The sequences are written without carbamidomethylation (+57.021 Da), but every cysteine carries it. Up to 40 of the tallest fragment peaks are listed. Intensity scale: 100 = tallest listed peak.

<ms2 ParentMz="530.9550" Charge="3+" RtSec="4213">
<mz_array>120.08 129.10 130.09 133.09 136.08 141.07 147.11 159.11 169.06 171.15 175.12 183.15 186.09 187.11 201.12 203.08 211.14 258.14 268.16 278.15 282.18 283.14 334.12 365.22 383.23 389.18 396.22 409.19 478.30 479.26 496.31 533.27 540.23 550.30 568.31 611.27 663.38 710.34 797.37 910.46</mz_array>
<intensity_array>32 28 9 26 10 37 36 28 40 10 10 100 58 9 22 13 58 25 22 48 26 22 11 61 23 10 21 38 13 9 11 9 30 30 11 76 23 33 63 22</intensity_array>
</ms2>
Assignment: ANPIATILSVAMMMK
Chance of being right: 99%
Runners-up: -
Chemical formula: C69H123N17O19S3
Calculated mass: 1589.8343 Da
Precursor mass error: +5.6 ppm
Share of listed intensity explained: 79%
Backbone bonds with an ion: 12 of 14
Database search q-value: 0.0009
Observed mass: 1589.843 Da
Ion assignments: 183.15 internal PI-CO; 611.27 y5; 797.37 y7; 186.09 b2; 211.14 internal PI; 278.15 y2; 169.06 b2-NH3; 409.19 y3; 147.11 y1; 710.34 y6; 540.23 y4; 550.30 b6-H2O; 159.11 internal SV-CO; 129.10 y1-H2O; 282.18 internal PIA; 258.14 internal SVA; 383.23 internal PIAT; 663.38 b7-H2O; 283.14 b3; 201.12 internal LS; 910.46 y8; 396.22 b4; 203.08 internal AM; 496.31 internal PIATI; 568.31 b6; 334.12 internal AMM; 389.18 internal SVAM; 187.11 internal SV; 130.09 y1-NH3

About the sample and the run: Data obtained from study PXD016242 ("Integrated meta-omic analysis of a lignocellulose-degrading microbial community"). Experimental condition: organism: SEM1b microbial consortium (Ruminiclostridium thermocellum, Coprothermobacter proteolyticus, Methanothermobacter thermautotrophicus and others); material: cells from culture; medium: spruce cellulose medium; time: 13 h. Cleavage enzyme: trypsin. MS2 spectra: HCD, acquired on Q Exactive.